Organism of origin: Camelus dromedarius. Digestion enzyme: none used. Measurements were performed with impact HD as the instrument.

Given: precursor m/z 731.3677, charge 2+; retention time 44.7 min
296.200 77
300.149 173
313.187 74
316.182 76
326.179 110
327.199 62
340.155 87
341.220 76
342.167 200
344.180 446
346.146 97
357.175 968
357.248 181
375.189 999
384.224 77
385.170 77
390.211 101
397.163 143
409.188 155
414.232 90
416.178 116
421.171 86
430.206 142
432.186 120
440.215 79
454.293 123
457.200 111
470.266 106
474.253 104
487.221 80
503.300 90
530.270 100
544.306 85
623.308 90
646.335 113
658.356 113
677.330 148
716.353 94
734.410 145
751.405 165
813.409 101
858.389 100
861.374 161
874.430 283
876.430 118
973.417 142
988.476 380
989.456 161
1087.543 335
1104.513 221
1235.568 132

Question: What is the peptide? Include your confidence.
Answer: ILMGDKSENVQDL - 99%

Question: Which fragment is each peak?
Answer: y3-18 at 357.175 | y3 at 375.189 | NVQD internal at 457.200 | y4 at 474.253 | b5 at 530.270 | b6 at 658.356 | b8 at 874.430 | b9 at 988.476 | b10 at 1087.543 | y10 at 1104.513 | y11 at 1235.568

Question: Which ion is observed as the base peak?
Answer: Identity of m/z 375.189: y3 - the last 3 residues (QDL), charge 1+.

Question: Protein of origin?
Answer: Heat shock 70 kDa protein 1B (Cadr_000021918, A0A5N4CS57), residues 418 to 430; number of other genes with the same peptide: 3.